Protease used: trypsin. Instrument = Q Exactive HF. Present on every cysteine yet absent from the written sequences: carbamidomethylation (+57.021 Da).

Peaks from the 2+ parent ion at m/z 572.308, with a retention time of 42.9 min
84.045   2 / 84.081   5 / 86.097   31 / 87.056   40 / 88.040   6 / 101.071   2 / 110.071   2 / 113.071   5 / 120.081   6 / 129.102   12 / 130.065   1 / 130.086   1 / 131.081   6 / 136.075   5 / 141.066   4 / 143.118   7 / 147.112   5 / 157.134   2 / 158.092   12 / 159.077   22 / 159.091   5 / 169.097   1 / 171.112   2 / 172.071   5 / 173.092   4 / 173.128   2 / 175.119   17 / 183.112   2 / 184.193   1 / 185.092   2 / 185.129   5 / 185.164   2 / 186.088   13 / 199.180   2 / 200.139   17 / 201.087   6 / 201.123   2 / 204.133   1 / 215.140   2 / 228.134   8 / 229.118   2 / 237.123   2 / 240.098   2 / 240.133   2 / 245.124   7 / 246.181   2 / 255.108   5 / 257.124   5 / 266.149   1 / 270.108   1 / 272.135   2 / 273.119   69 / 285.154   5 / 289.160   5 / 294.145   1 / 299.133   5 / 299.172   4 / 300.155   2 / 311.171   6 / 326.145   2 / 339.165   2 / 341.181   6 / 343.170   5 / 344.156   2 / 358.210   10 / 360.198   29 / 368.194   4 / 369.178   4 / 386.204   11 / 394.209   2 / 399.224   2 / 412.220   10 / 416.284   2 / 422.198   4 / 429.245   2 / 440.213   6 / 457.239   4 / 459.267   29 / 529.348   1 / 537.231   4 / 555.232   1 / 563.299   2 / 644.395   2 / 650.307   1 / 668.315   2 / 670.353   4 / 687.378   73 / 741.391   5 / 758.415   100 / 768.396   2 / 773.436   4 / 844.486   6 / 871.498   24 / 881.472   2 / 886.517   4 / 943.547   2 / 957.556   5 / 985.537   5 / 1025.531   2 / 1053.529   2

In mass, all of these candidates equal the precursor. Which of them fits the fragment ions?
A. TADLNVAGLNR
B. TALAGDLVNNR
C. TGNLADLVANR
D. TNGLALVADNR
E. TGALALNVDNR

Answer: C

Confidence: near certain
Explained peaks: imm. L/I 86.097, imm. N 87.056, imm. D 88.040, a2 131.081, b2-H2O 141.066, VA-CO internal 143.118, LA-CO internal 157.134, y1-NH3 158.092, b2 159.077, VA internal 171.112, GN internal 172.071, y1 175.119, LA internal 185.129, AN internal 186.088, NL-CO internal 200.139, DL-CO internal 201.123, NL internal 228.134, DL internal 229.118, a3 245.124, b3-H2O 255.108, y2-NH3 272.135, b3 273.119, GNL internal 285.154, y2 289.160, NLA internal 299.172, LAD internal 300.155, y3-NH3 343.170, a4 358.210, y3 360.198, b4-H2O 368.194, b4-NH3 369.178, b4 386.204, ADLV internal 399.224, a5 429.245, b5-NH3 440.213, b5 457.239, y4 459.267, precursor-H2O++ 563.299, y6-NH3 670.353, y6 687.378, y7-NH3 741.391, y7 758.415, y8 871.498, y9 985.537, y10-NH3 1025.531